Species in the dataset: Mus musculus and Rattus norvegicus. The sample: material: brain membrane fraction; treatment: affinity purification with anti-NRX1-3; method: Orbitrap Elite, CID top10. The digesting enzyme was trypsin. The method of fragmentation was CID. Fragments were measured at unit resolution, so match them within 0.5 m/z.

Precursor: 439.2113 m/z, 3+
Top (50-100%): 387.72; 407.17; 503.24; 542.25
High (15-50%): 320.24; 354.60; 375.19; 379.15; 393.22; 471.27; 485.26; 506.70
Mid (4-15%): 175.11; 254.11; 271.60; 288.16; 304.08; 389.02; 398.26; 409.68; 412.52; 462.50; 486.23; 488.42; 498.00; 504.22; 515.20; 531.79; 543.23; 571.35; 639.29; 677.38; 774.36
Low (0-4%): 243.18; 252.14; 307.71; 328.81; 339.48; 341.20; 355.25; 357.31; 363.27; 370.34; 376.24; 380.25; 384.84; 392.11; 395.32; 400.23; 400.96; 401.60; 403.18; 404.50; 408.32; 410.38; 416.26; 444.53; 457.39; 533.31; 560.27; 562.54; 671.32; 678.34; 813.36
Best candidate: RPSSGGPC[Propionamide]QAER
Confidence: strong, 90%
Calculated mass: 1314.6099 Da | Intensity explained: 75% | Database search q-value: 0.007 | Measured neutral mass: 1314.612 Da | Stretches of unproven order: R1-P2, S4-G5
Interpreted peaks: 175.11: y1 | 304.08: y2 | 375.19: y3 | 503.24: y4 | 677.38: y5 | 774.36: y6 | 387.72: y6^2 | 416.26: y7^2 | 531.79: y10^2 | 254.11: b2 | 341.20: b3 | 485.26: b5 | 542.25: b6 | 271.60: b6^2 | 639.29: b7 | 320.24: b7^2 | 813.36: b8 | 407.17: b8^2 | 471.27: b9^2 | 506.70: b10^2 | 398.26: b8-18^2 | 379.15: y6-17^2 or y6-18^2 | 571.35: b11^2 or y11-18^2 | 376.24: y3 iso1 | 504.22: y4 iso1 | 543.23: b6 iso1 | 678.34: y5 iso1